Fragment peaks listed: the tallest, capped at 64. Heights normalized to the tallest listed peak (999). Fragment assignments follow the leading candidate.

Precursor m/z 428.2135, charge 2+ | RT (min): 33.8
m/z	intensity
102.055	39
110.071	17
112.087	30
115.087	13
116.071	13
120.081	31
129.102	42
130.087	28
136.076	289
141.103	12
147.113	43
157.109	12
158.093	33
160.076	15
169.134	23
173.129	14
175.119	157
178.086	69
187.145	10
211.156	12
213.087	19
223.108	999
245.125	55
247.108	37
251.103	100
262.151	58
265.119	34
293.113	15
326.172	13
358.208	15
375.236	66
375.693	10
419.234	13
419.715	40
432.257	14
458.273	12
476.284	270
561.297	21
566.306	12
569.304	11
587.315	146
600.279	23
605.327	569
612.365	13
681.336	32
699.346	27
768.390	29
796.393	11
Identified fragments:
y1 175.12
y2 262.15
y3 375.24
y4 476.28
y5 605.33
y6 768.39
b2 251.10
y1-H2O 157.11
y1-NH3 158.09
y2-NH3 245.13
y3-NH3 358.21
y4-H2O 458.27
y5-H2O 587.32
y6-H2O++ 375.69
a2 223.11
YE-CO internal 265.12
YE internal 293.11
immonium E 102.06
immonium R-NH3 112.09
immonium Y 136.08
Proposed sequence: SYETLSR
Match confidence: very strong, 99%
Calculated monoisotopic mass: 854.4134 Da; Error: -1.1 ppm; Matched intensity: 82%; Protein match: Arylphorin subunit alpha (A0A8R2C8Y4); Location: 375-381; Species: Bombyx mori; Measured neutral mass: 854.412 Da

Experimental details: Source species: Bombyx mori. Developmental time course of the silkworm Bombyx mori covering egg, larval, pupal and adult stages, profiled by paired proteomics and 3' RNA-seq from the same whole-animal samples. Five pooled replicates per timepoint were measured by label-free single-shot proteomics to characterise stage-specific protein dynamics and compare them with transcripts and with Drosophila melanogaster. Experimental condition: material: whole animal; time: pupa, day 3 post-pupation; stage: pupa. Proteins were cut into peptides with trypsin. MS/MS on Orbitrap Exploris 480, fragmentation by HCD.